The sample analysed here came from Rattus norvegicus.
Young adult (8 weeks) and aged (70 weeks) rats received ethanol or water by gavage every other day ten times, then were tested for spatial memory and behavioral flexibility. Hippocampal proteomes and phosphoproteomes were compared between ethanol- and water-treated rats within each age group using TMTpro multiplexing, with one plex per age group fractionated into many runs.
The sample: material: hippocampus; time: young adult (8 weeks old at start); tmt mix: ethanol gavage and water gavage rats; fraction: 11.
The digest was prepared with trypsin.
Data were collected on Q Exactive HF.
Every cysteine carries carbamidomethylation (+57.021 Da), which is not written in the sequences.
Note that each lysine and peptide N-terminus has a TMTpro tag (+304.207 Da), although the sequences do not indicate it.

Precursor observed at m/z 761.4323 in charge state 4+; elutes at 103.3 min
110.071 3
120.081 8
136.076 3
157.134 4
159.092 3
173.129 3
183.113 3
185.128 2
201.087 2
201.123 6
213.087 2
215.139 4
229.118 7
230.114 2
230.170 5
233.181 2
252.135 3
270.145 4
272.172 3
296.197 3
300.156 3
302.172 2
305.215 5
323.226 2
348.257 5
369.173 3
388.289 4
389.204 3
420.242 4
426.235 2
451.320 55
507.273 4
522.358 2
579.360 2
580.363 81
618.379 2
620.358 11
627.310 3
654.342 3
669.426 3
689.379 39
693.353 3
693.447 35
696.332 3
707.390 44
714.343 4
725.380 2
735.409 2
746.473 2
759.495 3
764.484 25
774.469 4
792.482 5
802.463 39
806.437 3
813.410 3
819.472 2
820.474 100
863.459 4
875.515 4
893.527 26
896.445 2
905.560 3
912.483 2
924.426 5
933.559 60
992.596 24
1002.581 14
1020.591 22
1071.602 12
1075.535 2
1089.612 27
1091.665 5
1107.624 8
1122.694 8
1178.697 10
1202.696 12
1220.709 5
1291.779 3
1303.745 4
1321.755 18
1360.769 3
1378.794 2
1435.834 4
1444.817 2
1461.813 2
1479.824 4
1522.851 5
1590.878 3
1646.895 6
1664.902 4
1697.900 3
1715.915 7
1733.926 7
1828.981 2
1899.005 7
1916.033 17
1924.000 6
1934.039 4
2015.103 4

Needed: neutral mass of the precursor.
3041.700 Da, the result of (m/z minus 1.00728) times 4.

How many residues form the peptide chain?
The peptide is 24 residues long.

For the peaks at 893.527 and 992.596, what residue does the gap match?
That is a gap of 99.069, so it matches valine (V) (residue mass 99.068).

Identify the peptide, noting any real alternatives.
* DSLSLISSLTGTQGSLSVVEAIEK (prob. 0.99)

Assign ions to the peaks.
451.320  y1
580.363  y2
693.447  y3
764.484  y4
893.527  y5
992.596  y6
1091.665  y7
1178.697  y8
1291.779  y9
1435.834  y11
420.242  b1
507.273  b2
620.358  b3
707.390  b4
820.474  b5
933.559  b6
1020.591  b7
1107.624  b8
1220.709  b9
1321.755  b10
1479.824  b12
1664.902  b14
746.473  y4-H2O
875.515  y5-H2O
689.379  b4-H2O
802.463  b5-H2O
1002.581  b7-H2O
1089.612  b8-H2O
1202.696  b9-H2O
1303.745  b10-H2O
1360.769  b11-H2O
1461.813  b12-H2O
1646.895  b14-H2O
1733.926  b15-H2O
1934.039  b17-H2O
792.482  a5
905.560  a6
157.134  int AI-CO
173.129  int SL-CO
183.113  int SL-H2O
185.128  int AI
201.087  int EA
201.123  int SL
215.139  int LT
229.118  int VE
230.114  int TQ
300.156  int VEA
302.172  int SLT
389.204  int SSLT
305.215  intact tag

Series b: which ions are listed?
b1, b2, b3, b4, b5, b6, b7, b8, b9, b10, b12 and b14.

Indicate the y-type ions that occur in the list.
y1, y2, y3, y4, y5, y6, y7, y8, y9 and y11.

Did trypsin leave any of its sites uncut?
None.

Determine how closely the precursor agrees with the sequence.
From the calculated m/z, 761.4321, an error of +0.3 ppm follows.